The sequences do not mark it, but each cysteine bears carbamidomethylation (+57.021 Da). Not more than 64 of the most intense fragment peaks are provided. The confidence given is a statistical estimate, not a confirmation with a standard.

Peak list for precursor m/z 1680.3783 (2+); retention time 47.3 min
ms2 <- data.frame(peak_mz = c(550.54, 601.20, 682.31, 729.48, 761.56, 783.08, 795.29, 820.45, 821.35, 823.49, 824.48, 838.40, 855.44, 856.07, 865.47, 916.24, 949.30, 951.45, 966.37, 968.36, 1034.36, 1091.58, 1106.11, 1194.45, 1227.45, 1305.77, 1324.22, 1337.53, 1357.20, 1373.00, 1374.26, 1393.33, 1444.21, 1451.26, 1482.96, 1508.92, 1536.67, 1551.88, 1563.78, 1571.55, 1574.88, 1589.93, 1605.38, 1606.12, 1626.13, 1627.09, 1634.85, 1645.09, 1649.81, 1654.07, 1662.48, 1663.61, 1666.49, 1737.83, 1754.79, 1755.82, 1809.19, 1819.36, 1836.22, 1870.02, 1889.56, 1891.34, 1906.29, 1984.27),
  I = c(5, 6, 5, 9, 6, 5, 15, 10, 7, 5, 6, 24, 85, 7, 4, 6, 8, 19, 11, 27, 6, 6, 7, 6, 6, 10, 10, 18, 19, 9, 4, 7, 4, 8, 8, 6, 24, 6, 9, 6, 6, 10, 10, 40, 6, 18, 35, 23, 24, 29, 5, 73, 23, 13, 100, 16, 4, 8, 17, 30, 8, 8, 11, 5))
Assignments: 855.44 is y7, 968.36 is y8, 1194.45 is y10, 1482.96 is y12, 1754.79 is y15, 1870.02 is y16, 1337.53 is y23++, 823.49 is b7, 1606.12 is b14, 838.40 is y7-NH3, 951.45 is y8-NH3, 1305.77 is y11-NH3, 1551.88 is y13-H2O, 1737.83 is y15-NH3, 795.29 is a7, 1755.82 is y15 iso1
Candidate peptides: {"VICILSHPIKNTNDANSCQIIIPQNQVNR": 0.90}
Formula: C142H239N45O45S2 | Error: +5.4 ppm | Bond coverage: 8 of 28 | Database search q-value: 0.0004 | Source protein: Rab GDP dissociation inhibitor beta (GDI2, P50395) | Protein positions: 300-328 | Neutral mass: 3358.742 Da | Residues the ladder does not order: V1-S6, P8-N13, A15-S17, C18-Q19, P23-R29

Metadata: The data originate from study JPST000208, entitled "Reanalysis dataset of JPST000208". Source species: Homo sapiens. The digestion used trypsin. The instrument was LTQ Orbitrap Velos. Fragment masses are of low resolution, good to about 0.5 m/z.